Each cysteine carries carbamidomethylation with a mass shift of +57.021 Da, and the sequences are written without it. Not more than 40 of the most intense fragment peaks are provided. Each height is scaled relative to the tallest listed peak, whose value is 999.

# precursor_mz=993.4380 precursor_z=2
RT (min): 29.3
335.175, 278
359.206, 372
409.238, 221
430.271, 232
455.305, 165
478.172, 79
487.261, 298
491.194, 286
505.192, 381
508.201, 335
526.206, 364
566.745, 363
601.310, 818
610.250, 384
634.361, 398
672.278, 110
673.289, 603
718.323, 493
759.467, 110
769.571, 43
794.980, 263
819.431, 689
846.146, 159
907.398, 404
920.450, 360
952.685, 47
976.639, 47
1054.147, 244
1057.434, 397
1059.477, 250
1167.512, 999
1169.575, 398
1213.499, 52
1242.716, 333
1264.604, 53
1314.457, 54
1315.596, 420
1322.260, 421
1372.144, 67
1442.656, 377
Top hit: (pyro)-QTETTGAFSCTFANQPSR, probability 0.90
Mods: cyclisation to pyroglutamate on the N-terminus | Chemical formula: C83H124N24O31S | Theoretical neutral mass: 1984.8585 Da | Mass error: +1.5 ppm | Share of listed intensity explained: 30% | Precursor neutral mass: 1984.861 Da
Annotated peaks:
* 359.206 = y3
* 487.261 = y4
* 601.310 = y5
* 920.450 = y8
* 1167.512 = y10
* 1442.656 = y13
* 672.278 = b7
* 526.206 = b5-H2O

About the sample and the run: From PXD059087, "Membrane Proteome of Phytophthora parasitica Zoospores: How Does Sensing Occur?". Sampled organism(s): Phytophthora nicotianae. The sample: material: zoospore flagella membrane fraction; time: zoospore stage; medium: V8 liquid medium, then 2% water agar for 7 days, zoospores released in water; extract: membrane-enriched (Mem-PER), SDS-PAGE gel band in-gel tryptic digest. The protein sample was treated with trypsin for digestion. Instrument: timsTOF Pro.